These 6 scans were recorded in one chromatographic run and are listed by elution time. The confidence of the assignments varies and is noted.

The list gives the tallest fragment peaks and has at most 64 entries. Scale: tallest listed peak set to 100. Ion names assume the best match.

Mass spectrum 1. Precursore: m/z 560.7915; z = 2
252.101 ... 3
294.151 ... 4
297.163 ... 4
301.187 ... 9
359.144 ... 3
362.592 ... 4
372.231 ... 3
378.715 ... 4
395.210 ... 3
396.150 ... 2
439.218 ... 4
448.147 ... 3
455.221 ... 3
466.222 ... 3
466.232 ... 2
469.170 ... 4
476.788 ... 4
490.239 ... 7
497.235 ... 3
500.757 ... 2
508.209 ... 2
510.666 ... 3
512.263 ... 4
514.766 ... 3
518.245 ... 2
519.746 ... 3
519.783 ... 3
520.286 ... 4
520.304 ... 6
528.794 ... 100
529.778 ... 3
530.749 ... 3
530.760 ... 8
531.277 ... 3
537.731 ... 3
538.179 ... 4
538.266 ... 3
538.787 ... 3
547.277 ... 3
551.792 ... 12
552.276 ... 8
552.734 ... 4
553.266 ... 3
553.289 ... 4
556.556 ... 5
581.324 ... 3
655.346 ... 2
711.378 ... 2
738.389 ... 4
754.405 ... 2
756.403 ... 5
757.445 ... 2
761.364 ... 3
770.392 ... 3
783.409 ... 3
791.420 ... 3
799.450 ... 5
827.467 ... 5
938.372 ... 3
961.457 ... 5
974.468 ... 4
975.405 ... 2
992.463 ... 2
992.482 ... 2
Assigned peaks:
* 294.151 = y2
* 301.187 = y3-CH4SO
* 395.210 = b3-H2O
* 466.232 = y4
* 528.794 = precursor-CH4SO^2
* 551.792 = precursor-H2O^2
* 552.276 = precursor-NH3^2
* 655.346 = b5
* 738.389 = b6-H2O
* 756.403 = b6
* 974.468 = b8
Putative peptide: RQQQ[+0.9840]LTAM[+15.9949]K 10%; alternatively RQ[+0.9840]QQLTAM[+15.9949]K 10%; alternatively RQQ[+0.9840]QLTAM[+15.9949]K 10%
Localization is not certain.

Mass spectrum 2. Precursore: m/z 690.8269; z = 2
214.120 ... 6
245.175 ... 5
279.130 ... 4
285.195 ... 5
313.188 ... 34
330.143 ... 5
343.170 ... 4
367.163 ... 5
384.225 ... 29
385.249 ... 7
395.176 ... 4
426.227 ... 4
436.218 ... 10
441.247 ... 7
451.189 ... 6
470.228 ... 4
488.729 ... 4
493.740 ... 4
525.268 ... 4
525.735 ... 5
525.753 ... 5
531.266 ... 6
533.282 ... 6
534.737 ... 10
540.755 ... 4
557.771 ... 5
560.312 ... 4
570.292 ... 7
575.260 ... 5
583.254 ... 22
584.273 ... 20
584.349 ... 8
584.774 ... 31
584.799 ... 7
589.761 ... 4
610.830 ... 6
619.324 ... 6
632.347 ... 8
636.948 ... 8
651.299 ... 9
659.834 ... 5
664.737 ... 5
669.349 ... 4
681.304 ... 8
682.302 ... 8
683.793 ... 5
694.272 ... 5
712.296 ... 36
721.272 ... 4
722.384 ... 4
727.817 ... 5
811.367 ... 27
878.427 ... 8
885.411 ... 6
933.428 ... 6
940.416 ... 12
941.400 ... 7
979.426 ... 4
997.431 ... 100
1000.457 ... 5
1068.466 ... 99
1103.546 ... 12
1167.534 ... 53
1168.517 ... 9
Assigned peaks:
* 214.120 = b2
* 285.195 = a3
* 313.188 = b3
* 384.225 = b4
* 436.218 = y3
* 441.247 = b5
* 525.735 = y9-H2O^2
* 534.737 = y9^2
* 570.292 = b6
* 575.260 = y10-H2O^2
* 583.254 = y4
* 584.273 = y10^2
* 669.349 = b7
* 712.296 = y5
* 811.367 = y6
* 933.428 = y8-CH4SO
* 940.416 = y7
* 979.426 = y8-H2O
* 997.431 = y8
* 1068.466 = y9
* 1103.546 = y10-CH4SO
* 1167.534 = y10
Putative peptide: NVVAGEVEM[+15.9949]SW[+15.9949]K 75%

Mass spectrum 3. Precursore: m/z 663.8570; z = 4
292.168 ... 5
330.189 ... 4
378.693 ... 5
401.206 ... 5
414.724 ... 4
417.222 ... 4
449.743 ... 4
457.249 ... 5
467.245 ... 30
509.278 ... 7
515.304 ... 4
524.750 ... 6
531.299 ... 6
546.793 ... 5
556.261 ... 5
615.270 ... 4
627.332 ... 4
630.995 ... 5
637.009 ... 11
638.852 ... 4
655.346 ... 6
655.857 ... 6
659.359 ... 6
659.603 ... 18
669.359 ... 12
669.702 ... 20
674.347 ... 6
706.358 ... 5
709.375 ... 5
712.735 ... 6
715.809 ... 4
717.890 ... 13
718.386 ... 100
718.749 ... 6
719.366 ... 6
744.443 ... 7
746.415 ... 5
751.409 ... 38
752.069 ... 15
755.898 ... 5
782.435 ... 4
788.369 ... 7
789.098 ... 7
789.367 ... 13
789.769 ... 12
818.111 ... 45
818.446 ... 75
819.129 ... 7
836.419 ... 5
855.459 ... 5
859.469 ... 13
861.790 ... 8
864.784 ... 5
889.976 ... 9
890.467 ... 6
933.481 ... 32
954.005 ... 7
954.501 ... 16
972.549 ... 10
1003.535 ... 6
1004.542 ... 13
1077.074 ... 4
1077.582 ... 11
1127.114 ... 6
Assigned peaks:
* 292.168 = internal YK
* 401.206 = b4
* 467.245 = y8^2
* 531.299 = y9^2
* 659.359 = precursor-H2O^4
* 659.603 = precursor-NH3^4
* 669.359 = y11^2
* 709.375 = y12-NH3^2
* 717.890 = y12^2
* 718.386 = y18^3
* 746.415 = b7
* 751.409 = y19^3
* 789.098 = y20^3
* 818.111 = y21^3
* 818.446 = y21^3 M+1
* 836.419 = y7
* 889.976 = y15^2
* 933.481 = y8
* 954.005 = y16^2
* 954.501 = y16^2 M+1
* 1003.535 = y17^2
* 1077.074 = y18^2
* 1077.582 = y18^2 M+1
Putative peptide: AESLVFVQTDKPIYKPGQ[+0.9840]TVQFR 50%; alternatively AESLVFVQTDKPIYKPGQTVQ[+0.9840]FR 45%
Localization is not certain.
Species: Bos taurus

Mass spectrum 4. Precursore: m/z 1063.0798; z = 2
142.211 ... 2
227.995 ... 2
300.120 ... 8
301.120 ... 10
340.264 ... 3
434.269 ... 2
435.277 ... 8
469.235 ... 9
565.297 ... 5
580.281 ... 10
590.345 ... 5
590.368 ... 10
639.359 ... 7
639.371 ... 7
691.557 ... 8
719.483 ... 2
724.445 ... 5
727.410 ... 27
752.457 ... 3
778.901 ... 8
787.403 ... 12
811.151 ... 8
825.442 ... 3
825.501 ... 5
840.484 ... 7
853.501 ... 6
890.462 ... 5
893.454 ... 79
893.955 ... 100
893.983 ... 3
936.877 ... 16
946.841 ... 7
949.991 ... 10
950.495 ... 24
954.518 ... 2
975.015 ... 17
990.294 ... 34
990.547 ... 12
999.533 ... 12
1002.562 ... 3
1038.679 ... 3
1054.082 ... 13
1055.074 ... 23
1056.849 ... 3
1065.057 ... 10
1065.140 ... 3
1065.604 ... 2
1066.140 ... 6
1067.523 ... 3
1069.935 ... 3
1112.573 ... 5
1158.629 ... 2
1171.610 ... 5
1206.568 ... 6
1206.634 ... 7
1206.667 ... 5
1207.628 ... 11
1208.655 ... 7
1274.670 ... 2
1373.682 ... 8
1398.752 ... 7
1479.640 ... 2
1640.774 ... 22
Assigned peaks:
* 300.120 = internal PDS
* 340.264 = b3
* 434.269 = y4
* 590.345 = y6
* 639.371 = b6
* 727.410 = y7
* 752.457 = b7
* 778.901 = y14-NH3^2
* 787.403 = y14^2
* 840.484 = y8
* 853.501 = b8
* 893.454 = y16^2
* 893.955 = y16^2 M+1
* 949.991 = y17^2
* 1054.082 = precursor-H2O^2
* 1171.610 = y10
* 1373.682 = y12
* 1398.752 = b12
Putative peptide: LLLPDSLTTW[+15.9949]EIHGVSLSK 75%

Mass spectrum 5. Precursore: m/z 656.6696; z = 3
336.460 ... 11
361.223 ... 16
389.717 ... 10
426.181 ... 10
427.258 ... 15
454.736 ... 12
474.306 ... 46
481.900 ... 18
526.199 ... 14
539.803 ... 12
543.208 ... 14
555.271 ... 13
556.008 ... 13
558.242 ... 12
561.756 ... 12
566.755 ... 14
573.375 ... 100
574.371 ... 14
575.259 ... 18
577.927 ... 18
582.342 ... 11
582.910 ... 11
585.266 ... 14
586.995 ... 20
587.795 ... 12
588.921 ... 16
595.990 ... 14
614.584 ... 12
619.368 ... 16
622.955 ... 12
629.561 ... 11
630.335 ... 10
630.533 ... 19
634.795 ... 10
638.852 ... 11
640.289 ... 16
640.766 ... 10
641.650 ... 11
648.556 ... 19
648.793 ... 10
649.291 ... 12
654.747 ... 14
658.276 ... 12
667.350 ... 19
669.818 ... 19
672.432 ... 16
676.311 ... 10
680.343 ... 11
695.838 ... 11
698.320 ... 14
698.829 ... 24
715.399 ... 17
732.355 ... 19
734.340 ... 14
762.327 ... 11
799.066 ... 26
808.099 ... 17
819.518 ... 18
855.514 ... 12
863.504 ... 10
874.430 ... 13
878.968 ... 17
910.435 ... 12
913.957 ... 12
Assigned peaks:
* 361.223 = y3
* 474.306 = y4
* 558.242 = b6
* 573.375 = y5
* 575.259 = b11^2
* 640.289 = b7-NH3
* 648.793 = b12^2
* 649.291 = b12^2 M+1
* 672.432 = y6
* 698.320 = b13^2
* 819.518 = y7
Putative peptide: ADKDGAVSFEEFVVLVSR 70%

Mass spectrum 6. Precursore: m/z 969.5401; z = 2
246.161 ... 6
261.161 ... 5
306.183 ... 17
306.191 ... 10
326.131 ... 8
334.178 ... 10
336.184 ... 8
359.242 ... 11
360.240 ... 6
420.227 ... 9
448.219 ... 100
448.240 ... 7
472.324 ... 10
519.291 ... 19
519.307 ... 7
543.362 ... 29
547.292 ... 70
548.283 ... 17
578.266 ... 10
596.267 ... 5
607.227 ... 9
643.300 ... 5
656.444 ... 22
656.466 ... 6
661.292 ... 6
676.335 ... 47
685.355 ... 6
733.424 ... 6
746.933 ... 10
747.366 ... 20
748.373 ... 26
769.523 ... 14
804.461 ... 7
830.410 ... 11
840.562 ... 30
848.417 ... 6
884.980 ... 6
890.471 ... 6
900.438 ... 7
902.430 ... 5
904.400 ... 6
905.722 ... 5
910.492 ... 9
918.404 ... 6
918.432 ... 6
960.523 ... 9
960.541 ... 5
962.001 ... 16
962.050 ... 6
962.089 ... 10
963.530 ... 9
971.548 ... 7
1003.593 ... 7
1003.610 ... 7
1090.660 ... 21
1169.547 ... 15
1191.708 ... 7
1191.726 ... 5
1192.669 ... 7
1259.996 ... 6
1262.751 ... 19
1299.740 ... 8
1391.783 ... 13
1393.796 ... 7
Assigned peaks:
* 246.161 = y2
* 306.183 = a2
* 334.178 = b2
* 359.242 = y3
* 420.227 = a3
* 448.219 = b3
* 472.324 = y4
* 519.291 = a4
* 543.362 = y5
* 547.292 = b4
* 656.444 = y6
* 676.335 = b5
* 747.366 = b6
* 769.523 = y7
* 830.410 = b7-H2O
* 840.562 = y8
* 848.417 = b7
* 918.432 = b8-NH3
* 960.541 = precursor-H2O^2
* 1003.610 = y9
* 1090.660 = y10
* 1169.547 = b10
* 1191.708 = y11
* 1262.751 = y12
* 1391.783 = y13
Putative peptide: [+57.0215]-LYNVEATSYALLALLAR 75%

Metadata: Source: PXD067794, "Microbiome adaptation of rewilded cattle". Source organism: Bos taurus. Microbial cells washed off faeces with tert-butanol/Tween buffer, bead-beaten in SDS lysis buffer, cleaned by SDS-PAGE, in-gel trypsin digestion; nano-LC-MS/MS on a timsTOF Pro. Protease for the digest: trypsin. MS instrument: timsTOF Pro.